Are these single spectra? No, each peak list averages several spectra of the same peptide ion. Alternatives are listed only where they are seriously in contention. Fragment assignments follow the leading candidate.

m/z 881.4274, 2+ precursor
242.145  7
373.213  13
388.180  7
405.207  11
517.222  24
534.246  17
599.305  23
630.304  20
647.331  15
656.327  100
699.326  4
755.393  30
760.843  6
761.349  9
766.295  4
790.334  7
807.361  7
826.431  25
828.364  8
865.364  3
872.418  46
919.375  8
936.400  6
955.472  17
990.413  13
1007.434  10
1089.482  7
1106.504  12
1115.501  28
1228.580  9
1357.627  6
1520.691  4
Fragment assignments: 373.213 [y3], 599.305 [y5], 656.327 [y6], 755.393 [y7], 826.431 [y8], 955.472 [y9], 1115.501 [y10], 1228.580 [y11], 1357.627 [y12], 1520.691 [y13], 760.843 [y13^2], 242.145 [b2], 405.207 [b3], 534.246 [b4], 647.331 [b5], 807.361 [b6], 936.400 [b7], 1007.434 [b8], 1106.504 [b9], 388.180 [b3-NH3], 517.222 [b4-NH3], 630.304 [b5-NH3], 790.334 [b6-NH3], 919.375 [b7-NH3], 990.413 [b8-NH3], 1089.482 [b9-NH3], 872.418 [parent-H2O^2], 761.349 [y13^2 isotope]
Putative IDs:
1. QLYELC(cam)EAVGPEPTR (prob. 0.99)
Calculated monoisotopic mass: 1760.8403 Da; Share of listed intensity explained: 96%; Cleavages seen: 10 of 14; Order not fixed by the main ion series: Q1-L2, P11-E12, P13-R15

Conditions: The sample derives from Zea mays. The peptide ions were fragmented by CID.